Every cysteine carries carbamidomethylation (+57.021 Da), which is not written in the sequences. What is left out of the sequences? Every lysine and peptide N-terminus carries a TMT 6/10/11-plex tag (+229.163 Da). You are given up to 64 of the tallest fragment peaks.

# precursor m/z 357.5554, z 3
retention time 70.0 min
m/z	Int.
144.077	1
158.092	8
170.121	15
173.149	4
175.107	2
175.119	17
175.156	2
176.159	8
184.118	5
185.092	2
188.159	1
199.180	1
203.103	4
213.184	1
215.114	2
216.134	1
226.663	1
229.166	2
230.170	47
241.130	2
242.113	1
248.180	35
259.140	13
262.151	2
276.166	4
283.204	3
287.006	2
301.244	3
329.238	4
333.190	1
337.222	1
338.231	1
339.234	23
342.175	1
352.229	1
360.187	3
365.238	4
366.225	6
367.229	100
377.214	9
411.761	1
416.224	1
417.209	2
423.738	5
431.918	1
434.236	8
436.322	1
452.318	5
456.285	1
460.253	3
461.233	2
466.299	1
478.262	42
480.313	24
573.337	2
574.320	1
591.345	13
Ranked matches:
1) HIITTTR (99%)
Molecular formula: C44[13C]4H84N13[15N]O13 | Monoisotopic mass: 1069.6447 Da | Matched intensity: 71% | Species: Homo sapiens | Measured neutral mass: 1069.644 Da | Residues whose order the peaks leave open: none
Interpreted peaks: 158.092 y1-NH3; 175.107 internal TT-CO; 175.119 y1; 184.118 b1²⁺; 185.092 internal TT-H2O; 203.103 internal TT; 230.170 intact tag; 259.140 y2-NH3; 276.166 y2; 339.234 a1; 360.187 y3-NH3; 367.229 b1; 377.214 y3; 452.318 a2; 460.253 y4-H2O; 461.233 y4-NH3; 478.262 y4; 480.313 b2; 573.337 y5-H2O; 574.320 y5-NH3; 591.345 y5

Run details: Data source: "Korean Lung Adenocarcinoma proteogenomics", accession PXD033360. Organism of origin: Homo sapiens. Experimental condition: material: lung tissue; clinical group: never-smoker lung adenocarcinoma without EGFR or ALK alteration; extract: tryptic peptides, high-pH reversed-phase fraction, global proteome; fraction: 4. Digested with trypsin. The instrument in this experiment was Q Exactive; ions were fragmented by HCD.